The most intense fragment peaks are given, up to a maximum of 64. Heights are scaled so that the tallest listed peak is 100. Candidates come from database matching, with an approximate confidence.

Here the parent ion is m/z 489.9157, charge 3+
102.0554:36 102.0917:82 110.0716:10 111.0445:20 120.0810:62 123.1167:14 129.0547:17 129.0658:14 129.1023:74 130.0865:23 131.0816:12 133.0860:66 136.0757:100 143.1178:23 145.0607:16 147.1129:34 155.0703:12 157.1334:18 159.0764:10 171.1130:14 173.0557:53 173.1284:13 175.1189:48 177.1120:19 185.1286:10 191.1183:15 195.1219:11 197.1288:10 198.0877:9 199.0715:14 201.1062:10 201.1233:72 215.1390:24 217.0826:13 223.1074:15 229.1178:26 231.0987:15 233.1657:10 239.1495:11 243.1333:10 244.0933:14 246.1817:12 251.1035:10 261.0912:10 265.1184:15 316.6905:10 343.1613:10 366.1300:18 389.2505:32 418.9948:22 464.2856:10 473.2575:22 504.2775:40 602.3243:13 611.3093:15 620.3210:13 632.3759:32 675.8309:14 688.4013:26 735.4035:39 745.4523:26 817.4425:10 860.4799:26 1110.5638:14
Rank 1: VEESYDLKDTLR
Certainty: confident
Chemical formula: C63H102N16O24 | Calculated mass: 1466.7253 Da | Precursor mass error: -0.0 ppm | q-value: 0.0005
Peak labels: imm. E = 102.0554 | imm. Y = 136.0757 | y1 = 175.1189 | a2 = 201.1233 | b2 = 229.1178 | y5 2+ = 316.6905 | internal SYD = 366.1300 | y3 = 389.2505 | y4 = 504.2775 | y10-H2O 2+ = 611.3093 | y10 2+ = 620.3210 | y5 = 632.3759 | y11-H2O 2+ = 675.8309 | y6 = 745.4523 | y7 = 860.4799 | y9 = 1110.5638

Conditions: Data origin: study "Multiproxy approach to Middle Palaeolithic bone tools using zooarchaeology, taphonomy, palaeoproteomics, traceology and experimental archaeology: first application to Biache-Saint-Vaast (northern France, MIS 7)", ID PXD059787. Digest: trypsin. Precursors were fragmented using HCD.